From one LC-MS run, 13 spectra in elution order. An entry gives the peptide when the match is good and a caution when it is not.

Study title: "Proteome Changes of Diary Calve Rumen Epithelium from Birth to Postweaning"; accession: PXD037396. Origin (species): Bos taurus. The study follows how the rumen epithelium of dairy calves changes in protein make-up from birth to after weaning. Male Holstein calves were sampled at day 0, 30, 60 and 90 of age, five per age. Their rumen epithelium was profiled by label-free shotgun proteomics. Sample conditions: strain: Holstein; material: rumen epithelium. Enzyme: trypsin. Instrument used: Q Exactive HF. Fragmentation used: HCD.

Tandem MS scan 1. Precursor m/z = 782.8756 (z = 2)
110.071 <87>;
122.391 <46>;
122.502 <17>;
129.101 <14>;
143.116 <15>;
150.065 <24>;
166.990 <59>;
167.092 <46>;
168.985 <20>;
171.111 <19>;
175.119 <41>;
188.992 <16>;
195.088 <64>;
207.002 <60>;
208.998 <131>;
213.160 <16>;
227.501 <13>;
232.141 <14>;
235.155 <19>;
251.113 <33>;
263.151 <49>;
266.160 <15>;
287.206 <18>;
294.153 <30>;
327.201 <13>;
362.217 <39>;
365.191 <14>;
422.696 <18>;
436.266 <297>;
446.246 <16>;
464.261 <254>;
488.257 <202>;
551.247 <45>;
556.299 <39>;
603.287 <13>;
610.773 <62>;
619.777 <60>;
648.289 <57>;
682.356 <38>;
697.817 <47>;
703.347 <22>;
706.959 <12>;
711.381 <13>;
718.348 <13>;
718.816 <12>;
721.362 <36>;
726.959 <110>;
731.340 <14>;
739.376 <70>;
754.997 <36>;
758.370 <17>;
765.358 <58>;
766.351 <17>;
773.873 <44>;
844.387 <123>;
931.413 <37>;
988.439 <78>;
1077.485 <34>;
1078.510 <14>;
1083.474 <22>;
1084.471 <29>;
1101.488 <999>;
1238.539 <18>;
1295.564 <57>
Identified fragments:
m/z 1101.488: y12
m/z 436.266: a5
m/z 464.261: b5
m/z 488.257: y5
m/z 844.387: y9
m/z 110.071: imm H
m/z 988.439: y11
m/z 195.088: int GH
m/z 610.773: y13-H2O^2
m/z 619.777: y13^2
m/z 648.289: y14^2
m/z 1295.564: y14
m/z 697.817: y15^2
m/z 167.092: int GH-CO
m/z 551.247: y12^2
m/z 773.873: parent-H2O^2
m/z 175.119: y1
m/z 931.413: y10
m/z 721.362: b8
m/z 1077.485: b12
m/z 251.113: int HP(+15.99)
m/z 294.153: int VGH
m/z 1084.471: y12-NH3
m/z 1083.474: y12-H2O
m/z 703.347: b8-H2O
m/z 171.111: b2
m/z 422.696: y9^2
m/z 1238.539: y13
m/z 446.246: b5-H2O
m/z 213.160: int LV
m/z 143.116: a2
m/z 232.141: y2
m/z 731.340: y8
m/z 327.201: b4
m/z 603.287: y6
Peptide candidates:
#1 GLVGHP(+15.99)GSP(+15.99)GADGAQGR	90%
Modifications: oxidation on P6 and oxidation on P9
Formula: C63H101N23O24
Explained intensity: 75%
Source protein: Collagen type V alpha 3 chain (COL5A3, F1MJQ6)

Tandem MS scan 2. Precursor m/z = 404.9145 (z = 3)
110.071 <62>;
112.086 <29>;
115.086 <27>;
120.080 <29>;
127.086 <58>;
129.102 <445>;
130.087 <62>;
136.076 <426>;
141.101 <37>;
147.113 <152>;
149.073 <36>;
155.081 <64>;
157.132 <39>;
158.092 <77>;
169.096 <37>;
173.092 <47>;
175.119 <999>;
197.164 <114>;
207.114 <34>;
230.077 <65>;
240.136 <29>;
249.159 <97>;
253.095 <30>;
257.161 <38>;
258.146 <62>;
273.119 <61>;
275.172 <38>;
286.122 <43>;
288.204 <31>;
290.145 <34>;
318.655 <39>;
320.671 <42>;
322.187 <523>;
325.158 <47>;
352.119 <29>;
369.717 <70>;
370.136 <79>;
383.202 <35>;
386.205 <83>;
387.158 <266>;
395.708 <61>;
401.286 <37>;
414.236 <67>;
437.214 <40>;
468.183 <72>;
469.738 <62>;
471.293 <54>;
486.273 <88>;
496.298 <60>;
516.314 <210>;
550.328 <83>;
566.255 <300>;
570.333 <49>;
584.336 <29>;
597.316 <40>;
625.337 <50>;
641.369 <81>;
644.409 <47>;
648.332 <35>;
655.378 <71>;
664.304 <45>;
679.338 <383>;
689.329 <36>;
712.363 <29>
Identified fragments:
m/z 129.102: y1-H2O
m/z 516.314: y4
m/z 147.113: y1
m/z 130.087: y1-NH3
m/z 258.146: y2-NH3
m/z 275.172: y2
m/z 257.161: y2-H2O
m/z 112.086: imm R-NH3
m/z 584.336: b5
Peptide candidates:
#1 ARGLWIQLQK	30%
#2 VKDFKTVIIK + a sodium ion in place of a proton (+21.982 Da) (site open)	10%
The fragments do not clearly separate these candidates.

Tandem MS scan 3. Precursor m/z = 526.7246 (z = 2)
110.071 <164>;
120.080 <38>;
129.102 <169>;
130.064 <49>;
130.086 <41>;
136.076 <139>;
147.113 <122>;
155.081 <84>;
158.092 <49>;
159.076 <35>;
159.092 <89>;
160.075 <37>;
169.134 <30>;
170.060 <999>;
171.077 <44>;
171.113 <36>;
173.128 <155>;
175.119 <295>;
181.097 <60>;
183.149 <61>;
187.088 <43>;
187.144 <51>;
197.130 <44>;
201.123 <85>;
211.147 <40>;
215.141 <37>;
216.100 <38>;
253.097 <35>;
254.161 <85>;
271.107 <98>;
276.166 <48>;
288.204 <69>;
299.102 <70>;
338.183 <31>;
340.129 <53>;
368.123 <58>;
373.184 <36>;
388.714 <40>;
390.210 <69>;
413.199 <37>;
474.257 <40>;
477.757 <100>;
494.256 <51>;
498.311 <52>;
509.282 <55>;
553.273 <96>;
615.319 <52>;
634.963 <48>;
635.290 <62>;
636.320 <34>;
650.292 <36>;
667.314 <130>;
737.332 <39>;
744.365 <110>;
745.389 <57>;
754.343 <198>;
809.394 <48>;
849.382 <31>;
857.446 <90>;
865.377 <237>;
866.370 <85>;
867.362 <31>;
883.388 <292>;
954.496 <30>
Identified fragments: none made
Peptide candidates: no confident match

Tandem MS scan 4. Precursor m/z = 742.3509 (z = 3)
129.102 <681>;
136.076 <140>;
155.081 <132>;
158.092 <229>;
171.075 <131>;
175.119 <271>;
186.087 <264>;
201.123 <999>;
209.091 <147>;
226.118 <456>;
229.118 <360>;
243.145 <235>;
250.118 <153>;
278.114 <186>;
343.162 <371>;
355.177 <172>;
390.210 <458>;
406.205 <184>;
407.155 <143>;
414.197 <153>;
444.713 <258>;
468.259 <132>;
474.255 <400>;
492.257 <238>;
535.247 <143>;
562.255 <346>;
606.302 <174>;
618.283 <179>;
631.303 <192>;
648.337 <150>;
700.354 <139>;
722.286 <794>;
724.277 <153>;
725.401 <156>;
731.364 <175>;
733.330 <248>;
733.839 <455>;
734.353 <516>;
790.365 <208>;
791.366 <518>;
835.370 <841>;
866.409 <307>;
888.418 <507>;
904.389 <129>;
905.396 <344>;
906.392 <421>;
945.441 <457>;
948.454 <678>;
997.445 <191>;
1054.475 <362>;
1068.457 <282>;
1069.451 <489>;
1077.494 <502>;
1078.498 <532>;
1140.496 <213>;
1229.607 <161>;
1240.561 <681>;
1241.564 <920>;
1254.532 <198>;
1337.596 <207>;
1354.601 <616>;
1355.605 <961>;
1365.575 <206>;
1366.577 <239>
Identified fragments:
m/z 129.102: y1-H2O
m/z 791.366: y8
m/z 888.418: y9
m/z 1054.475: y20-NH3^2
m/z 444.713: y9^2
m/z 618.283: y12^2
m/z 904.389: b17-NH3^2
Peptide candidates:
#1 VMVTDAERSM(+15.99)ISPSGSC(+57.02)GPVK picked at isotope +1	30%
#2 VM(+15.99)VTDAERSMISPSGSC(+57.02)GPVK picked at isotope +1	20%
The fragments leave the site open.

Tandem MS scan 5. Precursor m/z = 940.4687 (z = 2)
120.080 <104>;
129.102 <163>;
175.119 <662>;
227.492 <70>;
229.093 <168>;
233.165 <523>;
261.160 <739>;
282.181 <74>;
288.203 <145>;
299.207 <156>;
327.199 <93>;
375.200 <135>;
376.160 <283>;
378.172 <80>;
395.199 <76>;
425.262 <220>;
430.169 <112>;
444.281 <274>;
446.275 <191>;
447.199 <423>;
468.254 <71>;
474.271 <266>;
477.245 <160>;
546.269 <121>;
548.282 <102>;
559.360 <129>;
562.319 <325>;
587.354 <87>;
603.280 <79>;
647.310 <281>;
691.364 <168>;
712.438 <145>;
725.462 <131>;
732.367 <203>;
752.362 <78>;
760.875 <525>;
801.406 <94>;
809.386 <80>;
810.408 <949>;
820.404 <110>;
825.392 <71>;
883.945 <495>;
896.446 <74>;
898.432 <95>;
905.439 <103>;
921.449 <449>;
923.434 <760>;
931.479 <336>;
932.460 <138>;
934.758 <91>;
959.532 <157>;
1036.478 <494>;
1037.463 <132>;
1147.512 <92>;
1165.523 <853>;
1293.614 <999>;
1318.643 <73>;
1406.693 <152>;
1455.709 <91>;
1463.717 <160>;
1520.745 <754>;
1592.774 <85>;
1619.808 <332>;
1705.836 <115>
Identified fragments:
m/z 1293.614: y10
m/z 810.408: y14^2
m/z 1520.745: y13
m/z 261.160: b2
m/z 175.119: y1
m/z 760.875: y13^2
m/z 233.165: a2
m/z 883.945: y15^2
m/z 931.479: parent-H2O^2
m/z 1619.808: y14
m/z 562.319: y4
m/z 647.310: y10^2
m/z 474.271: b5
m/z 425.262: y3
m/z 732.367: y12^2
m/z 691.364: y5
m/z 1463.717: y12
m/z 1406.693: y11
m/z 288.203: y2
m/z 559.360: a6
m/z 1705.836: b15
m/z 120.080: imm F
m/z 801.406: y14-H2O^2
m/z 1455.709: b13
m/z 587.354: b6
m/z 1592.774: b14
m/z 752.362: y13-NH3^2
m/z 896.446: b9-H2O
m/z 1318.643: b12
Peptide candidates:
#1 LFVGGIT(-18.01)EDM(+15.99)KEHHLR	45%
#2 LFVGGITED(-18.01)M(+15.99)KEHHLR	20%
#3 LFVGGITE(-18.01)DM(+15.99)KEHHLR	20%
The fragments leave the site open.
Source protein: RRM domain-containing protein (LOC112443416, A0ABI0P441)

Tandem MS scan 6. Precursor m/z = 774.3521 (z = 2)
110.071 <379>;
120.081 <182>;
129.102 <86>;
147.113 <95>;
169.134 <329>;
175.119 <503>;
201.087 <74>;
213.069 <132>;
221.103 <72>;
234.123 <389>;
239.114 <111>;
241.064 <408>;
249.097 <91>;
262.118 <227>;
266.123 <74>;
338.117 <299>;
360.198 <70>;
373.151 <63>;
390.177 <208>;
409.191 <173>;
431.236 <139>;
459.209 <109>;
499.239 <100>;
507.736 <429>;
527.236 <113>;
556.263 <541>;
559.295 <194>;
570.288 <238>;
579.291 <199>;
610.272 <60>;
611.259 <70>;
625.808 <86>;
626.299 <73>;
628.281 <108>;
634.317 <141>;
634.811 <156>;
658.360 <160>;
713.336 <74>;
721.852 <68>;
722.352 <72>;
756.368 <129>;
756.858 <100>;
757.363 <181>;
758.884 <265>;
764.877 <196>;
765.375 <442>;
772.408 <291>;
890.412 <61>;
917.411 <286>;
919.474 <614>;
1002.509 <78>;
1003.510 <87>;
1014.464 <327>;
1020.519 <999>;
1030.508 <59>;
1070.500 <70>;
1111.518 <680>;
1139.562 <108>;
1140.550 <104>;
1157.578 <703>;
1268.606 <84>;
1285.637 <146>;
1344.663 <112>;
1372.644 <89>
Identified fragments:
m/z 1111.518: y9
m/z 556.263: y9^2
m/z 507.736: y8^2
m/z 241.064: b2
m/z 1014.464: y8
m/z 338.117: b3
m/z 917.411: y7
m/z 213.069: a2
m/z 459.209: y7^2
m/z 147.113: y1
m/z 129.102: y1-H2O
m/z 611.259: int PPQQC(+57.02)
Peptide candidates:
#1 C(+39.99)PPVPPPQQC(+57.02)QEK	75%

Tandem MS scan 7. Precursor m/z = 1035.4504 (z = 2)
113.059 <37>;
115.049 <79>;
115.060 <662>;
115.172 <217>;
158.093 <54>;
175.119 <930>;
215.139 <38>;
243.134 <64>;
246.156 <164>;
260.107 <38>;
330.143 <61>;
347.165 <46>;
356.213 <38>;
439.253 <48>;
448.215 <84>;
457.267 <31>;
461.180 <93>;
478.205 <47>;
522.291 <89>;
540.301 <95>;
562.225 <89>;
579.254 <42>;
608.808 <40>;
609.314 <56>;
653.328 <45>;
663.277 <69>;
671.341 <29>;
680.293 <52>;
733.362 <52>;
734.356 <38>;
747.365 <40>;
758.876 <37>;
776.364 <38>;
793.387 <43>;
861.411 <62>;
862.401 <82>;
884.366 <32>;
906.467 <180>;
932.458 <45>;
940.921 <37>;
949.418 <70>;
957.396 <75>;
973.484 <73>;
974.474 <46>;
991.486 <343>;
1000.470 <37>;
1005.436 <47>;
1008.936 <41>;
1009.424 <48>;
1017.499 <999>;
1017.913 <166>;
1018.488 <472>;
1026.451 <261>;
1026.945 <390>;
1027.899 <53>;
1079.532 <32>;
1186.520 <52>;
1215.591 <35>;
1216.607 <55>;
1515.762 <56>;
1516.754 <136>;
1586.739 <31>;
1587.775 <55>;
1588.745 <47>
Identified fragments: none made
Peptide candidates: none found

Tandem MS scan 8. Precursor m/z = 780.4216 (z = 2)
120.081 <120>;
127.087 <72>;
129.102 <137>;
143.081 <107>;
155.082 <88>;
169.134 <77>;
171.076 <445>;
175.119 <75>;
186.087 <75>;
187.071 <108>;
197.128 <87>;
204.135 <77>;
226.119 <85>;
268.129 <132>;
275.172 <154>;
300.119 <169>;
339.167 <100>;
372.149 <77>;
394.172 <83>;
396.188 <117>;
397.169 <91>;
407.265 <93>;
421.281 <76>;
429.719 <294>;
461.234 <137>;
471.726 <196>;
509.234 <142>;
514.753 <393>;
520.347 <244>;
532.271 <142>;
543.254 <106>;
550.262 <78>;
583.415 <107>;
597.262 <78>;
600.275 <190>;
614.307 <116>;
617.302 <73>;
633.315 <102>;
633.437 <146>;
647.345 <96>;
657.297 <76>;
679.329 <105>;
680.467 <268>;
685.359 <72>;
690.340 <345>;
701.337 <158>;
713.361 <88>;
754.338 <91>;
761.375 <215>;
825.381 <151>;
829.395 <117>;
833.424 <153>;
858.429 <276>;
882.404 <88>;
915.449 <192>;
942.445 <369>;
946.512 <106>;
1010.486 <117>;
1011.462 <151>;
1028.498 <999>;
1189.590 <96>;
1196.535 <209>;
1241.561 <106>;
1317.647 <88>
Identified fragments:
m/z 833.424: y7
m/z 946.512: y8
m/z 647.345: y6
m/z 1189.590: y10
m/z 1317.647: y11
m/z 175.119: y1
Peptide candidates:
#1 KLQNEIWSQVSAR picked at isotope +1	90%
Modifications: none
Formula: C68H111N21O21
Explained intensity: 6%
Source protein: Collagen alpha-5(VI) chain (COL6A5, A0A3Q1LXW3)

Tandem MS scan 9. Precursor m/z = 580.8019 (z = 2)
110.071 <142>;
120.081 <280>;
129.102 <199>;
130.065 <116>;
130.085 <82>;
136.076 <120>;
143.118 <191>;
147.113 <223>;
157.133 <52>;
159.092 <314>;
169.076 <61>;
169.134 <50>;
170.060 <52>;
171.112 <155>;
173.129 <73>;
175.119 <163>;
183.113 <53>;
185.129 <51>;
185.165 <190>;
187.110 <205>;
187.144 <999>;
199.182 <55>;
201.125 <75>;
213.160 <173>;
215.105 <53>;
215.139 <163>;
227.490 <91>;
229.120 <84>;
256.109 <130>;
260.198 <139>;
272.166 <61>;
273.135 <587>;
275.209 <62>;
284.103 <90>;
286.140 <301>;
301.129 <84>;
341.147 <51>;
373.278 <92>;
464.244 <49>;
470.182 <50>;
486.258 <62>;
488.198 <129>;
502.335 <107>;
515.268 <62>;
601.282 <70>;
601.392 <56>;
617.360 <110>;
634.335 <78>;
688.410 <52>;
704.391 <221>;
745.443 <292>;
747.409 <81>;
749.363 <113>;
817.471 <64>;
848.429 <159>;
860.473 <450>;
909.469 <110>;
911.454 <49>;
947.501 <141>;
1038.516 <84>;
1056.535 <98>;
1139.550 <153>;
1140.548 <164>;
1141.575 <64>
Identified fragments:
m/z 273.135: a2
m/z 860.473: y8
m/z 159.092: imm W
m/z 745.443: y7
m/z 147.113: y1
m/z 129.102: y1-H2O
m/z 260.198: y2
m/z 373.278: y3
m/z 284.103: b2-NH3
m/z 301.129: b2
m/z 130.085: y1-NH3
m/z 515.268: y9-NH3^2
m/z 601.392: y5
Peptide candidates:
#1 NWN(+0.98)GSVEILK	99%
Modifications: deamidation on N3
Formula: C52H81N13O17
Explained intensity: 29%
Source protein: Protein-glutamine gamma-glutamyltransferase E (TGM3, A6QP57)

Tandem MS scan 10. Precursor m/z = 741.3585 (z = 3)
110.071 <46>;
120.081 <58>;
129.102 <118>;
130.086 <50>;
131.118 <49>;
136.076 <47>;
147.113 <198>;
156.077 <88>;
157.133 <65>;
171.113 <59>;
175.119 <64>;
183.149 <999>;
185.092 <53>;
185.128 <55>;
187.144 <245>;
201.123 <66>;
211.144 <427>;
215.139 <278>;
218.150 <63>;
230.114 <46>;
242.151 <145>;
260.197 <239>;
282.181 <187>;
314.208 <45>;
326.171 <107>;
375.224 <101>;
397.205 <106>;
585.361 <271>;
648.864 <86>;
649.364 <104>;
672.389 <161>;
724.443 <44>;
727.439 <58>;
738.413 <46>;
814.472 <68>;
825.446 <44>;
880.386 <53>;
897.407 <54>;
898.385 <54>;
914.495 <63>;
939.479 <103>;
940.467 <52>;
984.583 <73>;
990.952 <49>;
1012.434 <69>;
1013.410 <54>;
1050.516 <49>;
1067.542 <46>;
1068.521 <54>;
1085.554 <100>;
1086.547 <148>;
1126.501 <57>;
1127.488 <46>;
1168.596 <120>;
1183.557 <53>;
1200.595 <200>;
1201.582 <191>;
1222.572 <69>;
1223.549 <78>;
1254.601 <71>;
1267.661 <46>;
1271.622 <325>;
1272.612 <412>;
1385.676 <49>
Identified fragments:
m/z 147.113: y1
m/z 242.151: b2
m/z 129.102: y1-H2O
m/z 201.123: y2-NH3
m/z 218.150: y2
m/z 1068.521: y9
m/z 1183.557: y10
m/z 130.086: y1-NH3
m/z 1050.516: y9-H2O
m/z 136.076: imm Y
Peptide candidates:
#1 LQPTWNDLADKYN(+0.98)SLEDAK	80%

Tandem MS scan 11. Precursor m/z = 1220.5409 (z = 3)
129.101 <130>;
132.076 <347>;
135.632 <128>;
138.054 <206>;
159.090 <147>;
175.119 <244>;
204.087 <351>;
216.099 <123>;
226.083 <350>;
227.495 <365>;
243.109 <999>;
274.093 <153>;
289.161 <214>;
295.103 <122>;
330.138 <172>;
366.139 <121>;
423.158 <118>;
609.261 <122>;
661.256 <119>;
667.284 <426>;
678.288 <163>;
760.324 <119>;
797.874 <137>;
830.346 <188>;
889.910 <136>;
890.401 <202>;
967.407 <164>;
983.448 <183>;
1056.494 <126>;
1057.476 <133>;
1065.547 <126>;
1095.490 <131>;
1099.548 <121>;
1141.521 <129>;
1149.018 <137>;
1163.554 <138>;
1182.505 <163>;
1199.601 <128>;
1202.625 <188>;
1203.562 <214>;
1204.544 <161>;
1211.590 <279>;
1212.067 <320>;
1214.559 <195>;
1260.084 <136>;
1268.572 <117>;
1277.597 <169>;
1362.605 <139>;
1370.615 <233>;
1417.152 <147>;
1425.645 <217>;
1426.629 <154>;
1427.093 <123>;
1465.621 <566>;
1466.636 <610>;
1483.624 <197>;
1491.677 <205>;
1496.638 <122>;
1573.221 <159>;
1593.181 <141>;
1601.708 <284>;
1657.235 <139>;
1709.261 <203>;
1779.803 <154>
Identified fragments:
m/z 243.109: b2
m/z 1466.636: y11 isotope
m/z 1465.621: y11
m/z 667.284: y5
m/z 226.083: b2-NH3
m/z 1601.708: y25^2
m/z 1370.615: y21^2
m/z 1425.645: y22-H2O^2
m/z 1491.677: y23^2
m/z 1709.261: y27^2
m/z 890.401: y14^2
m/z 830.346: y6
m/z 983.448: y15^2
m/z 330.138: b3
m/z 967.407: y7
m/z 1182.505: y9
m/z 678.288: b6
m/z 1204.544: y19-H2O^2
m/z 1573.221: y24^2
m/z 1779.803: y14
m/z 159.090: imm W
m/z 1593.181: y25-NH3^2
m/z 1362.605: b11
m/z 1657.235: y26-NH3^2
m/z 216.099: int QS
m/z 661.256: b6-NH3
m/z 1268.572: y20-H2O^2
Peptide candidates:
#1 NQSQGYNQWQQGQFWGQ(+0.98)KPWSQHYHQGYY	60%
#2 NQSQGYNQWQQ(+0.98)GQFWGQKPWSQHYHQGYY	10%
#3 NQSQGYNQWQ(+0.98)QGQFWGQKPWSQHYHQGYY	10%
The fragments leave the site open.

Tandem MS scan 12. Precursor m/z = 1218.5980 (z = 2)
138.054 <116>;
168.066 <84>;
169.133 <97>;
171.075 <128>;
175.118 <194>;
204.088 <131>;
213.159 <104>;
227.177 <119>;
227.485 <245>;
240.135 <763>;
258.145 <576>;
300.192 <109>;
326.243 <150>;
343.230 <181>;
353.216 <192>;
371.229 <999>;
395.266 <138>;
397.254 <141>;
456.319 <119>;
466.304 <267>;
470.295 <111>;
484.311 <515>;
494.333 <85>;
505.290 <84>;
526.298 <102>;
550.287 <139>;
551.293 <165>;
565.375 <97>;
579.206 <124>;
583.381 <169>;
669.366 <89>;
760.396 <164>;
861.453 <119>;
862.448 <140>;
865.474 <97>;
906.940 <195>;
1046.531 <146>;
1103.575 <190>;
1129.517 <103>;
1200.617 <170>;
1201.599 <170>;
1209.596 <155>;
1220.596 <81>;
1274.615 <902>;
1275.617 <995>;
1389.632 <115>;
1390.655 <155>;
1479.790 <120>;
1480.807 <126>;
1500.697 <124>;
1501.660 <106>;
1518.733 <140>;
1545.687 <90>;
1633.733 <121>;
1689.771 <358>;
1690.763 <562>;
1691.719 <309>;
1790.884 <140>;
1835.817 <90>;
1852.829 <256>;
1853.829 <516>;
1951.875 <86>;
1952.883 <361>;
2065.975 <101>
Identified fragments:
m/z 371.229: b4
m/z 1275.617: y11
m/z 240.135: b3-H2O
m/z 258.145: b3
m/z 1690.763: y15
m/z 1853.829: y16
m/z 484.311: b5
m/z 1952.883: y17
m/z 466.304: b5-H2O
m/z 353.216: b4-H2O
m/z 583.381: b6
m/z 760.396: y6
m/z 1209.596: parent-H2O^2
m/z 1390.655: y12
m/z 397.254: y3
m/z 1500.697: y13-H2O
m/z 1633.733: y14
m/z 227.177: int LI
m/z 456.319: a5
m/z 861.453: y7
m/z 300.192: int SVL
m/z 1501.660: y13-NH3
m/z 213.159: int VL
m/z 526.298: y4
m/z 2065.975: y18
m/z 565.375: b6-H2O
m/z 1835.817: y16-H2O
Peptide candidates:
#1 ASVLIVYGDQDPMGQ(+0.98)TSFEHLK	25%
#2 ASVLIVYGDQ(+0.98)DPMGQTSFEHLK	20%
The fragments leave the site open.

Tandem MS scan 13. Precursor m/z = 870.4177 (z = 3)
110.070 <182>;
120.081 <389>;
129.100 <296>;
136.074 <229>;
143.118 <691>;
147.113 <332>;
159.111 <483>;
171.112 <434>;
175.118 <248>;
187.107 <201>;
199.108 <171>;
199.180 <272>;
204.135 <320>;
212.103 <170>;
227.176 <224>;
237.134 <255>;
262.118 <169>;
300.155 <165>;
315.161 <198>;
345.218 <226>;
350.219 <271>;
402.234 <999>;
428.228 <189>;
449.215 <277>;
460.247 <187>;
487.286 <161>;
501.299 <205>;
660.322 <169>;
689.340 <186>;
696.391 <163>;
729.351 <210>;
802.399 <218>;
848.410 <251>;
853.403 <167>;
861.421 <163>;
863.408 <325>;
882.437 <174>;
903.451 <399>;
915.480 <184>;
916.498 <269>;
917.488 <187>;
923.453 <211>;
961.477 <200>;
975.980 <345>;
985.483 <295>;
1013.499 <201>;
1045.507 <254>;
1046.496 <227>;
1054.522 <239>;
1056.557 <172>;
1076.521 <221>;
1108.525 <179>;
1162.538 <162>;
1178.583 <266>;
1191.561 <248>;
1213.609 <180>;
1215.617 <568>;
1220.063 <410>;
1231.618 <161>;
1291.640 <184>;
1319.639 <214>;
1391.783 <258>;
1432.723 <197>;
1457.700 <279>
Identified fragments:
m/z 143.118: a2
m/z 171.112: b2
m/z 1220.063: y23^2
m/z 975.980: y18^2
m/z 147.113: y1
m/z 129.100: y1-H2O
m/z 449.215: y4
m/z 1045.507: y20-NH3^2
m/z 848.410: y8
m/z 1191.561: y11
m/z 1076.521: y10
m/z 1319.639: y12
m/z 923.453: y17-H2O^2
m/z 1432.723: y13
m/z 660.322: y12^2
m/z 1162.538: y22^2
Peptide candidates:
#1 AVN(+0.98)GC(+57.02)GVSC(+57.02)SALLKDDITQAVAC(+57.02)AK	90%
Modifications: deamidation on N3, carbamidomethylation on C5, carbamidomethylation on C9 and carbamidomethylation on C23
Formula: C106H181N31O39S3
Explained intensity: 28%